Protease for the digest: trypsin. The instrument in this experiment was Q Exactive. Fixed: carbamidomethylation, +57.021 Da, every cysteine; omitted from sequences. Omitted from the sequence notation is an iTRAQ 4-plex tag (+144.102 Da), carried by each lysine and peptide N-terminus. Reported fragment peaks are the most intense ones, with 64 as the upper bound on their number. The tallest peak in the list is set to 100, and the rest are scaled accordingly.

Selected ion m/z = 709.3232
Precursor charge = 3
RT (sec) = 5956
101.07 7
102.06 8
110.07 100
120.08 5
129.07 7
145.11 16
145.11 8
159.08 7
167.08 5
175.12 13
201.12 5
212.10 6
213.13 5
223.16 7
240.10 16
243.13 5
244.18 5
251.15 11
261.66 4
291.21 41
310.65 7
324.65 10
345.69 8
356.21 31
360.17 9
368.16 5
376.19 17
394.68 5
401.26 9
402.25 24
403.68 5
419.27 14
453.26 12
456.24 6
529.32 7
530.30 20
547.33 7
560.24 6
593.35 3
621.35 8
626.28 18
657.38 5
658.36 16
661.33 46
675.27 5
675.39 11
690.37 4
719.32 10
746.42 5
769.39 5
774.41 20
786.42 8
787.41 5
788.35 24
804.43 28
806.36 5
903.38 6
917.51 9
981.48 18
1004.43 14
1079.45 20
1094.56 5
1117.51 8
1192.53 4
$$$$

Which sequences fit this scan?
VASGSDLHLTDIDS(+79.97)DSNR (near certain, 98%)

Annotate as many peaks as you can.
imm(H) 110.07, intact tag 145.11, y1 175.12, b1 244.18, y3 376.19, y7-H3PO4²⁺ 394.68, b3 402.25, b8²⁺ 456.24, y5-H3PO4 560.24, b6 661.33, y6-H3PO4 675.27, a7 746.42, b7 774.41, y7-H3PO4 788.35, y8-H3PO4 903.38, y9-H3PO4 1004.43, y10-H3PO4 1117.51

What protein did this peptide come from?
Unconventional myosin-XVIIIa (Myo18a, Q9JMH9), residues 70 to 87.

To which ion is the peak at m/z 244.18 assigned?
The peak at m/z 244.18 is the ion b1, which here means the first residue (V), charge 1+.

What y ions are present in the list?
y1 and y3.